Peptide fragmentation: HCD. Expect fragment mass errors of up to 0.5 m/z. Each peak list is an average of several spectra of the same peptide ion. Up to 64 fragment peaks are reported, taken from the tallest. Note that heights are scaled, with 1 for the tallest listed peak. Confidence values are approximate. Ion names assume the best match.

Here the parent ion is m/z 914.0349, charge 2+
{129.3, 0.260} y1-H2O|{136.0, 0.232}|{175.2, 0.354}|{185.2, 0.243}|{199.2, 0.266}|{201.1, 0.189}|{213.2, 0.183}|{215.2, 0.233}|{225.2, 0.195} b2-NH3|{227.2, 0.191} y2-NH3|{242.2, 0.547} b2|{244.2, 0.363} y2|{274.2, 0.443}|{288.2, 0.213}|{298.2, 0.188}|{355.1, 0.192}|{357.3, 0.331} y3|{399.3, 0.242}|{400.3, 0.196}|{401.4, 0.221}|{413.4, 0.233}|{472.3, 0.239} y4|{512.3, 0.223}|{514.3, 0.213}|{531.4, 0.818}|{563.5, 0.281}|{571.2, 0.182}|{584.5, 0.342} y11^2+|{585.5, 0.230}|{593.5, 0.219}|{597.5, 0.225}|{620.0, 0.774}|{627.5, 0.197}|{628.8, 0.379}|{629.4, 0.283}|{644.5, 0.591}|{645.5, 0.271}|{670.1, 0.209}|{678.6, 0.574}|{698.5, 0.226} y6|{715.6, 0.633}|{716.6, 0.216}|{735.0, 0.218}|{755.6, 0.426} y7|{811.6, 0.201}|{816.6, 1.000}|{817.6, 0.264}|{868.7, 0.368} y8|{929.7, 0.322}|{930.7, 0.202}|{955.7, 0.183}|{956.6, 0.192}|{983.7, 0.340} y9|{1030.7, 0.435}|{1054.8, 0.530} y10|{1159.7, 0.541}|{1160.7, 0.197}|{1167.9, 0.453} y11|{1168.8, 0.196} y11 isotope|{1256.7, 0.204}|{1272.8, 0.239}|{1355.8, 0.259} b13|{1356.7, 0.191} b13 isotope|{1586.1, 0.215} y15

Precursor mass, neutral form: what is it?
Result 1826.055 Da; calc: (m/z − 1.00728) × 2.

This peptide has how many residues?
The peptide is 17 residues long.

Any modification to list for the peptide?
None.

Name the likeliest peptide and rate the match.
  LQFGTLLADIGLIDLPK: 0.99

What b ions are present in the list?
b2 and b13.